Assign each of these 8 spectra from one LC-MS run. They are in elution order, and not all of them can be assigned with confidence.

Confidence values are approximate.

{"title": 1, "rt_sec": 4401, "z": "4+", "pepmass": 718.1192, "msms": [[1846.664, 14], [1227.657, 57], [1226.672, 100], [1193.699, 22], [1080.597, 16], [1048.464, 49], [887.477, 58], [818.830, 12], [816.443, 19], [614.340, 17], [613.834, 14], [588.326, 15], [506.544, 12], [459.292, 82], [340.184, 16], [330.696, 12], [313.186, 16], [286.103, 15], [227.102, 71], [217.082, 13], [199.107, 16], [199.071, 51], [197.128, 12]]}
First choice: DTSPPAAEKAETGLSSVPEIAEVEPSKK picked at isotope +2
Confidence: 60%
Assigned peaks: int(VP) = 197.128; b2-18 = 199.071; int(PE-28) = 199.107; b2 = 217.082; int(PE) = 227.102; b3-18 = 286.103; int(PSK) = 313.186; int(PEI) = 340.184; y4 = 459.292; y5 = 588.326; y11^2 = 613.834; y11^2 M+1 = 614.340; y7 = 816.443; y8 = 887.477; y11 = 1226.672

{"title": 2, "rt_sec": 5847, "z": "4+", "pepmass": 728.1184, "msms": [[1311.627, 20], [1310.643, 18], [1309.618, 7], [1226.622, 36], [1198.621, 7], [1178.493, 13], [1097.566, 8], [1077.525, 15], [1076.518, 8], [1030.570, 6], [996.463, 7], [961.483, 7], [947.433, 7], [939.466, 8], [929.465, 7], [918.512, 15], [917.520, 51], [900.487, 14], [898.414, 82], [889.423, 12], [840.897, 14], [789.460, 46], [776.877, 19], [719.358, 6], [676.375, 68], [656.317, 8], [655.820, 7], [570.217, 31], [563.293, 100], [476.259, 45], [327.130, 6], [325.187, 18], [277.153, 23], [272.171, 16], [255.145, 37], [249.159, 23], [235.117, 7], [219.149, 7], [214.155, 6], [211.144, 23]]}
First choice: LYVELHRGEEPGGDQDPVQLLSGFPR picked at isotope +1
Confidence: 99%
Monoisotopic mass: 2907.4515 Da | Bond coverage: 14 of 25 | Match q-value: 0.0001 | From protein: UBX domain protein 1 (UBXN1, A0ABI8ARQ3) | Residues whose order the peaks leave open: L1-Y2, V3-H6, R7-E9, P11-G13, P17-V18, G23-F24, P25-R26
Assigned peaks: a2 = 249.159; y2-17 = 255.145; y2 = 272.171; b2 = 277.153; int(PVQ) = 325.187; int(PGGD) = 327.130; y4 = 476.259; y5 = 563.293; int(PGGDQD) = 570.217; y6 = 676.375; b13^2 = 719.358; b14^2 = 776.877; y7 = 789.460; b15^2 = 840.897; b16^2 = 898.414; y8-17 = 900.487; y8 = 917.520; b18^2 = 996.463; y20^2 = 1077.525; b9 = 1097.566; a10 = 1198.621; b10 = 1226.622; b24-17^2 = 1310.643

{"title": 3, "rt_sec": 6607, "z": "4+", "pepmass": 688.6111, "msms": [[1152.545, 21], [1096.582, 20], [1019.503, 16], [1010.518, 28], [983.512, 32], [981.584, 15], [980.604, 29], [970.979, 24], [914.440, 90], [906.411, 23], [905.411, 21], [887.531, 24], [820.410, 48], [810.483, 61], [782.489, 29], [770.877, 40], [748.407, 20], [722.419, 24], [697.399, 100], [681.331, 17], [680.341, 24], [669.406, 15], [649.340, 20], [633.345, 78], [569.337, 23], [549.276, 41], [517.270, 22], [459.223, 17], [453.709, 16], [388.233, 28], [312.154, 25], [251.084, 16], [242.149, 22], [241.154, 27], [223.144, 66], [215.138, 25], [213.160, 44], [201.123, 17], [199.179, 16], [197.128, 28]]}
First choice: ERVLAQLLGMVC(cam)DVRPQVHPNYR picked at isotope +1
Confidence: 99%
Monoisotopic mass: 2749.4268 Da | Bond coverage: 10 of 22 | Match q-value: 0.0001 | From protein: V-type proton ATPase subunit G (ATP6V1G2, A0ABI7ZCS3) | Residues whose order the peaks leave open: E1-A5, G9-M10, C12-D13, V14-R15, P16-Q17, V18-H19, P20-R23
Assigned peaks: int(VL) = 213.160; int(QL) = 242.149; y4 = 549.276; b5 = 569.337; y10^2 = 633.345; a6 = 669.406; b6 = 697.399; y12^2 = 770.877; a7 = 782.489; b7 = 810.483; y13^2 = 820.410; y15^2 = 914.440; y16^2 = 970.979; b17^2 = 983.512; y8 = 1010.518

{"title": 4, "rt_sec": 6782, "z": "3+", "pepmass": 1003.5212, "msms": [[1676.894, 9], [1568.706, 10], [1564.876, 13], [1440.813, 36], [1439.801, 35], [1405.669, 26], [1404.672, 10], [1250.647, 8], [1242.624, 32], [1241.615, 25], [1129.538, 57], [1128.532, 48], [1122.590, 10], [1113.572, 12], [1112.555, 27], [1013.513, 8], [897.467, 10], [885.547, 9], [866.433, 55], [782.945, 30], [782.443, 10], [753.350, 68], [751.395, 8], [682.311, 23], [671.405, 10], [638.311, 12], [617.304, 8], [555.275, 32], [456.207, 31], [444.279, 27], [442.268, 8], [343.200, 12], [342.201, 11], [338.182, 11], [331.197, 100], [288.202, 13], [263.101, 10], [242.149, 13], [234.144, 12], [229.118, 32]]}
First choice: TVHSEQAIFDIYYPTEQVTIQVLPSK picked at isotope +2
Confidence: 95%
Monoisotopic mass: 3005.5386 Da | Bond coverage: 14 of 25 | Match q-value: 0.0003 | From protein: CD166 antigen (ALCAM, A0ABI7X3W5) | Residues whose order the peaks leave open: T1-H3, S4-Q6, P14-V18, T19-I20, Q21-V22, S25-K26
Assigned peaks: int(DI) = 229.118; y2 = 234.144; int(IQ) = 242.149; int(FD) = 263.101; y3 = 331.197; b3 = 338.182; int(QVTI) = 442.268; y4 = 444.279; int(PTEQ) = 456.207; int(PTEQV) = 555.275; y6 = 671.405; b6 = 682.311; b7 = 753.350; b8 = 866.433; y8 = 885.547; b9 = 1013.513; b10 = 1128.532; b10 M+1 = 1129.538; b11 = 1241.615; b11 M+1 = 1242.624; b12 = 1404.672; b12 M+1 = 1405.669; y13 = 1439.801; y13 M+1 = 1440.813

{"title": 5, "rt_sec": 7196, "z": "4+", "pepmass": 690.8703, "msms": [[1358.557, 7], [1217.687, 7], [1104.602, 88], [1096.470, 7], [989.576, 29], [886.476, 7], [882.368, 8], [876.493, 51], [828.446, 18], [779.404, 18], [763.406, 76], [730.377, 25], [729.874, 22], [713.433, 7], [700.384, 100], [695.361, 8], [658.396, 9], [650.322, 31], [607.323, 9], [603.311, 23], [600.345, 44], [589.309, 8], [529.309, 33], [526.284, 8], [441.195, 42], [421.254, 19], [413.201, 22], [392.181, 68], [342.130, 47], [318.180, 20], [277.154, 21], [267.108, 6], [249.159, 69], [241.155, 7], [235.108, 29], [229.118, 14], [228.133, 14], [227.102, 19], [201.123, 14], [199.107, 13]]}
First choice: GLFISIHDQGHIASVLNAWPEDVIK picked at isotope +1
Confidence: 55%
Assigned peaks: b3 = 318.180; int(PED) = 342.130; int(PEDV) = 441.195; b11^2 = 603.311; b13^2 = 695.361; y6 = 700.384; b14-18^2 = 729.874; b14-17^2 = 730.377; b15-18^2 = 779.404; y7 = 886.476

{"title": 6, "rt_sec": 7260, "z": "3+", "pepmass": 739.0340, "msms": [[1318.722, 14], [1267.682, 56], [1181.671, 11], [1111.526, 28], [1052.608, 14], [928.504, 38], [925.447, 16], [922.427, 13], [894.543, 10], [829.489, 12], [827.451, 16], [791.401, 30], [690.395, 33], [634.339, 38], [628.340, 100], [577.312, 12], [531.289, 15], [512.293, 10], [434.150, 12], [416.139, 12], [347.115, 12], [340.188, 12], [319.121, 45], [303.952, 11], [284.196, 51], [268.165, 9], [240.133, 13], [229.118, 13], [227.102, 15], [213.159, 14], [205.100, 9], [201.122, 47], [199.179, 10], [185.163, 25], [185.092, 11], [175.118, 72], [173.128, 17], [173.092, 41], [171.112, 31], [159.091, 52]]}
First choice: TAIC(cam)WSLDPELTHIMAISR picked at isotope +1
Confidence: 90%
Monoisotopic mass: 2213.0973 Da | Bond coverage: 7 of 18 | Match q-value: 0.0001 | From protein: Angiotensin-converting enzyme (ACE, A0ABI7Z7Y4) | Residues whose order the peaks leave open: T1-A2, I3-D8, P9-L11, M15-S18
Assigned peaks: imm(W) = 159.091; b2 = 173.092; y1 = 175.118; b3-18 = 268.165; int(PEL) = 340.188; int(C(cam)WS-18) = 416.139; int(C(cam)WS) = 434.150; y9-18^2 = 512.293; y5 = 577.312; y11^2 = 634.339; y6 = 690.395; y7 = 827.451; y8 = 928.504; y11 = 1267.682

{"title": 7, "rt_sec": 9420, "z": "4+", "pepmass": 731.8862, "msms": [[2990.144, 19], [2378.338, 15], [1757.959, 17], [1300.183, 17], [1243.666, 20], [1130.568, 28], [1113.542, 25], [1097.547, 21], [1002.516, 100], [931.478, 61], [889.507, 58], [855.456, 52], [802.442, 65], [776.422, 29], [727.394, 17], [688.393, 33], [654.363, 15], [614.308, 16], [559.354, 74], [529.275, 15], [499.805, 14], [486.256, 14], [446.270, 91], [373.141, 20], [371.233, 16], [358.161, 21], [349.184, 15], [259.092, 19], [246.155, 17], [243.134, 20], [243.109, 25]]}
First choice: KLEDQLQGGQLEEVILQAENELSLAR picked at isotope +1
Confidence: 98%
Monoisotopic mass: 2922.5298 Da | Bond coverage: 15 of 25 | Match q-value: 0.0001 | From protein: NADH dehydrogenase [ubiquinone] 1 alpha subcomplex subunit 5 (NDUFA5, A0ABI7W182) | Residues whose order the peaks leave open: K1-E3, G8-Q10, L11-I15, S23-L24, A25-R26
Assigned peaks: int(QGG) = 243.109; int(LE) = 243.134; y2 = 246.155; int(EE) = 259.092; int(LED) = 358.161; b3 = 371.233; y4 = 446.270; b4 = 486.256; y5 = 559.354; b5 = 614.308; y6 = 688.393; b6 = 727.394; y7 = 802.442; b7 = 855.456; y8 = 931.478; y9 = 1002.516; b10 = 1097.547; y10-17 = 1113.542; y10 = 1130.568; y11 = 1243.666

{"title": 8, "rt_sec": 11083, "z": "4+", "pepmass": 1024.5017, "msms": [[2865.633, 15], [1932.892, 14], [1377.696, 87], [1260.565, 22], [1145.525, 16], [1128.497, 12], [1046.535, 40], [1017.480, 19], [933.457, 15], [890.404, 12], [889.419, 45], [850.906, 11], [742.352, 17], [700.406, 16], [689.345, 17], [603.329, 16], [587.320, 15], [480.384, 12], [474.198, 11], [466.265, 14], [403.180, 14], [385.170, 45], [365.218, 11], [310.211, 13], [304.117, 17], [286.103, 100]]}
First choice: DSTVYTGWTGISLLYLHLYDVFGDPAYLQMAHGYVK picked at isotope +1
Confidence: 60%
Assigned peaks: b3-18 = 286.103; b3 = 304.117; b4-18 = 385.170; b4 = 403.180; y4 = 466.265; y5 = 603.329; y12^2 = 689.345; y8 = 933.457; y9 = 1046.535; y12 = 1377.696

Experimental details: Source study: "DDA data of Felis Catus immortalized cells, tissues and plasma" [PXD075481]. The sample originates from Felis catus. Sample details: material: brain tissue; health: healthy. Digested with trypsin. Spectra were recorded on Q Exactive HF using HCD fragmentation.